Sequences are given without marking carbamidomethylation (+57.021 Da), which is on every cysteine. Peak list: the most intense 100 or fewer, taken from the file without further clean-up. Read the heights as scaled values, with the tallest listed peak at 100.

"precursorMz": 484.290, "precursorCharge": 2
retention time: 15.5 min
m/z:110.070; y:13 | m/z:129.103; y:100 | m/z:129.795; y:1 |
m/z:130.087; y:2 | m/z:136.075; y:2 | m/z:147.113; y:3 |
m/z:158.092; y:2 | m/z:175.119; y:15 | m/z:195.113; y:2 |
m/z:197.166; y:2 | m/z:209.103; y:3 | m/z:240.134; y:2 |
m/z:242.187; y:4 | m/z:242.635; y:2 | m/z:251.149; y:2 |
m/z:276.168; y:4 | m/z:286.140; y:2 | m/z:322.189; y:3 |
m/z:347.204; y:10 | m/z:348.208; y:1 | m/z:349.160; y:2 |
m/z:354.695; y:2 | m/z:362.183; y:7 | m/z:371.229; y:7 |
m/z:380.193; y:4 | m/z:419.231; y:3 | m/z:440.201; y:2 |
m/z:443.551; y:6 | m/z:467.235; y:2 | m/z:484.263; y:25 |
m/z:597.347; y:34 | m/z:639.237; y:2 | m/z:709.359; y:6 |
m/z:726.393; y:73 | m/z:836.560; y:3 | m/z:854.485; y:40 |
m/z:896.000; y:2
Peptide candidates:
* IKELHATR - 0.99
Elemental formula: C42H74N14O12 | Calculated mass: 966.5611 Da | Bonds covered: 7 of 7 | Protein: NAD nucleotidase (nadN, A0AAE6ISJ6) | Position in protein: 78-85 | Measured neutral mass: 966.565 Da
Marked peaks: 110.07 -> immonium H, 158.09 -> y1-NH3+, 175.12 -> y1+, 209.10 -> int HA, 242.19 -> b2+, 242.64 -> y4++, 251.15 -> int LH, 276.17 -> y2+, 322.19 -> int LHA, 347.20 -> y3+, 348.21 -> y3+ iso1, 354.70 -> y6-H2O++, 362.18 -> int ELH-H2O, 371.23 -> b3+, 380.19 -> int ELH, 419.23 -> y7-NH3++, 467.24 -> y4-NH3+, 597.35 -> y5+, 709.36 -> y6-NH3+, 726.39 -> y6+, 854.49 -> y7+

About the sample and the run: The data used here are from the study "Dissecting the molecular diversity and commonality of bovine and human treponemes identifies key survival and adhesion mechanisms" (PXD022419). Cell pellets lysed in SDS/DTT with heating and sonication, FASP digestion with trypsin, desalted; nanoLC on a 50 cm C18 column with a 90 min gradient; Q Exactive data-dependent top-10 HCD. Recorded for this sample: material: cell pellet. Digestion was done with trypsin. The experiment used Q Exactive as its mass spectrometer.